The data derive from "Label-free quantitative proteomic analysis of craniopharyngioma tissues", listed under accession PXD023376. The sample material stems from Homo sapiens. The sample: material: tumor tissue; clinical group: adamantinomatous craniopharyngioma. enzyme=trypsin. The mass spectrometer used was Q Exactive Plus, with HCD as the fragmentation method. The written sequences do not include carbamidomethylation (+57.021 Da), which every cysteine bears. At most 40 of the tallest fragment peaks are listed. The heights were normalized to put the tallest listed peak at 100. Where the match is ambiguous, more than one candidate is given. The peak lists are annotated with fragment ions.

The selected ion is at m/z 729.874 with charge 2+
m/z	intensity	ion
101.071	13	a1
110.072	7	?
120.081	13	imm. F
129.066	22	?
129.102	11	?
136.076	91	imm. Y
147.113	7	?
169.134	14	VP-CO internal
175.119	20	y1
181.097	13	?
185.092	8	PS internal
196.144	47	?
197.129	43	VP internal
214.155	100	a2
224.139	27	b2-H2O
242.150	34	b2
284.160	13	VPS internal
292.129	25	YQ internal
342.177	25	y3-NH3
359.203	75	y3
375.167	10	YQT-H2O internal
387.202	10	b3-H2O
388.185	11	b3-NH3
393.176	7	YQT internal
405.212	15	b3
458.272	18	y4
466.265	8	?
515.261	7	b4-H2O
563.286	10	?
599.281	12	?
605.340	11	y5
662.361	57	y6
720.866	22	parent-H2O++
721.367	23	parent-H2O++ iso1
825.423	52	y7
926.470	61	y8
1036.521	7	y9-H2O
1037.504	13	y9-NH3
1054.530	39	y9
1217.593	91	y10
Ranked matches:
1) QIYQTYGFVPSR, confident
Modifications: none
Chemical formula: C68H99N17O19
Calculated mass: 1457.7303 Da
Intensity explained: 87%
Bonds covered: 9 of 11
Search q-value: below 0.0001
Residues whose order the peaks leave open: Q1-I2, P10-S11